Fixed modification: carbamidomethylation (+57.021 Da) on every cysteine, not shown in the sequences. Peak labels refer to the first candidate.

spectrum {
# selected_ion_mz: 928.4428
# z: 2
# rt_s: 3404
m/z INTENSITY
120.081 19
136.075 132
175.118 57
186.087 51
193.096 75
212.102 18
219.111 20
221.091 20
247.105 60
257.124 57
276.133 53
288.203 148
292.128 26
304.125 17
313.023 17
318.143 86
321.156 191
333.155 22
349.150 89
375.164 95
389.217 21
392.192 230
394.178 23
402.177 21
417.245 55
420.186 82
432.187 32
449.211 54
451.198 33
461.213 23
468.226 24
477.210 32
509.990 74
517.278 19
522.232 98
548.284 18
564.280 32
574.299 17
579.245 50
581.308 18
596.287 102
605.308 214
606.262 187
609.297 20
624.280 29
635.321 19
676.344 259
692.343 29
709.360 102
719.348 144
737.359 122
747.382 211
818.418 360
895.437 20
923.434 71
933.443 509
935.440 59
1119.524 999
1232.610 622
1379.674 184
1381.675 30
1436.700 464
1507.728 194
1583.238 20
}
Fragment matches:
- y1, 175.118
- y2, 288.203
- y3, 417.245
- y4, 548.284
- y5, 605.308
- y6, 676.344
- y7, 747.382
- y8, 818.418
- y9, 933.443
- y10, 1119.524
- y11, 1232.610
- y12, 1379.674
- y13, 1436.700
- y14, 1507.728
- b3, 186.087
- b4, 349.150
- b5, 420.186
- b6, 477.210
- b7, 624.280
- b8, 737.359
- b9, 923.434
- b5-H2O, 402.177
- b7-H2O, 606.262
- b8-H2O, 719.348
- a4, 321.156
- a5, 392.192
- a6, 449.211
- GY-CO internal, 193.096
- GY internal, 221.091
- AGF internal, 276.133
- AGY internal, 292.128
- AGFL internal, 389.217
- imm(F), 120.081
- imm(Y), 136.075
Sequences that fit:
  GAGYAGFLWDAAAGMELR [99%]
Error: -0.7 ppm
Share of listed intensity explained: 83%
Cleavages seen: 15 of 17
Protein: Endonuclease/exonuclease/phosphatase family domain-containing protein 1 (EEPD1, Q7L9B9)
Protein positions: 348-365
Observed mass: 1854.871 Da
Residues whose order the peaks leave open: G1-G3

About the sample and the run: Organism of origin: Homo sapiens. The peptides come from proteins digested with trypsin. Tandem mass spectra were obtained by HCD.